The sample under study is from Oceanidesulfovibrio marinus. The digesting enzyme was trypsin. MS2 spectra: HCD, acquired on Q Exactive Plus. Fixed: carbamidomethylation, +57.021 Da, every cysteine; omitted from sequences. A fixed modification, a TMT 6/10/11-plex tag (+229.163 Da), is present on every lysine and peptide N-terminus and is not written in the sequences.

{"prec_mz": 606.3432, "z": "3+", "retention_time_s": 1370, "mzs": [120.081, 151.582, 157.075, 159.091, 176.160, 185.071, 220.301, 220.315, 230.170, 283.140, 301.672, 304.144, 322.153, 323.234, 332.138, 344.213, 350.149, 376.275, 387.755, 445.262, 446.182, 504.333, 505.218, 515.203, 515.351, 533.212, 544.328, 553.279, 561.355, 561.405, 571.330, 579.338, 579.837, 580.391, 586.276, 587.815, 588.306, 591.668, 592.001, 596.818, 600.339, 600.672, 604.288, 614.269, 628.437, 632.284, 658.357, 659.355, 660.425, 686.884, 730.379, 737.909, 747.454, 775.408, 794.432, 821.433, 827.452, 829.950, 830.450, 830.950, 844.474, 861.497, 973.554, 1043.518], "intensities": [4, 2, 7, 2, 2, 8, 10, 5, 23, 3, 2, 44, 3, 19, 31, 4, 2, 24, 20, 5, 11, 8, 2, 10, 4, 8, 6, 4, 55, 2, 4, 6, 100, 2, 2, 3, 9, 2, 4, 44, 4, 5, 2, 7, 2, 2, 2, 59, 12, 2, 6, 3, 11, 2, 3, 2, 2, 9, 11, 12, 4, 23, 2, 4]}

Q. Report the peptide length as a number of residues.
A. Its length is 12 residues.

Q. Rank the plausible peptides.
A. NTVDPATDELRK
Est. probability: 0.99

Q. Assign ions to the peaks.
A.
376.275 → y1
323.234 → y3(2+)
387.755 → y4(2+)
579.837 → y8(2+)
686.884 → y10(2+)
344.213 → b1
445.262 → b2
544.328 → b3
659.355 → b4
827.452 → b6
1043.518 → b8
515.351 → y2-NH3
628.437 → y3-NH3
973.554 → y6-NH3
600.339 → precursor-H2O(3+)
600.672 → precursor-NH3(3+)
230.170 → tag ion

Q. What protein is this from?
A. Uncharacterized protein (DQK91_05070, A0A6P1ZL32), residues 7 to 18.

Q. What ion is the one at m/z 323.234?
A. What appears at m/z 323.234 is y3(2+), namely the last 3 residues (LRK), charge 2+.